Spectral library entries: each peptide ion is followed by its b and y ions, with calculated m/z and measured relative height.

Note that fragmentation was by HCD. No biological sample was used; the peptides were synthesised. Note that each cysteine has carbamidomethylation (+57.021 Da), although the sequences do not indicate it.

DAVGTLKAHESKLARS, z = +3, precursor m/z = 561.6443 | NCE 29
106.050, 5 y1
187.071, 28 b2
286.140, 9 b3
331.203, 5 y6++
333.188, 3 y3
343.161, 3 b4
395.725, 3 y7++
446.272, 8 y4
447.246, 3 b9++
464.254, 3 y8++
499.773, 6 y9++
511.767, 6 b10++
555.283, 3 b11++
563.820, 11 y10++
574.367, 3 y5
619.330, 3 b12++
620.362, 12 y11++
661.399, 9 y6
670.886, 15 y12++
699.397, 100 y13++
748.931, 26 y14++
789.442, 3 b15++
790.442, 5 y7
927.501, 5 y8
998.538, 3 y9

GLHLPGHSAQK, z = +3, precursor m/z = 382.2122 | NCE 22
147.113, 21 y1
171.113, 15 b2
275.171, 6 y2
285.653, 24 y5++
308.172, 67 b3
314.164, 6 y6++
346.208, 12 y3
356.698, 42 b7++
362.690, 100 y7++
400.214, 18 b8++
419.233, 88 y8++
421.256, 24 b4
433.241, 76 y4
435.733, 15 b9++
487.762, 85 y9++
499.762, 24 b10++
570.299, 6 y5
575.330, 15 b6
627.321, 12 y6
724.374, 61 y7

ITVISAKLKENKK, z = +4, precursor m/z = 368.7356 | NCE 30
147.113, 22 y1
215.139, 5 b2
275.208, 5 y2
380.240, 2 y6++
386.912, 2 y10+++
389.251, 6 y3
444.287, 14 y7++
479.806, 17 y8++
514.324, 12 b5
518.293, 8 y4
523.322, 78 y9++
579.864, 100 y10++
629.398, 8 y11++
646.388, 14 y5
759.472, 17 y6
887.567, 7 y7
958.604, 4 y8
1045.636, 5 y9

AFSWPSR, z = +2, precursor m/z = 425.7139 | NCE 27
175.119, 5 y1
219.113, 18 b2
262.151, 1 y2
273.145, 2 y4++
306.145, 5 b3
359.204, 50 y3
390.195, 1 y6++
545.283, 21 y4
632.315, 100 y5
779.383, 3 y6

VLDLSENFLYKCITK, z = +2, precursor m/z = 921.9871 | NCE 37
147.113, 15 y1
213.160, 42 b2
248.160, 30 y2
328.187, 100 b3
361.245, 10 y3
441.271, 2 b4
521.275, 42 y4
536.797, 2 y8++
593.818, 1 y9++
649.370, 29 y5
658.339, 2 y10++
701.855, 2 y11++
812.433, 33 y6
918.457, 5 b8
925.518, 22 y7
1072.586, 11 y8
1186.629, 13 y9
1315.672, 8 y10
1402.703, 15 y11
1630.815, 6 y13

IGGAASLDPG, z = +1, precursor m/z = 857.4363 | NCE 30
171.113, 5 b2
173.092, 100 y2
228.134, 37 b3
288.119, 37 y3
299.171, 59 b4
370.208, 60 b5
457.241, 71 b6
488.235, 5 y5
559.272, 4 y6
570.325, 20 b7
685.352, 90 b8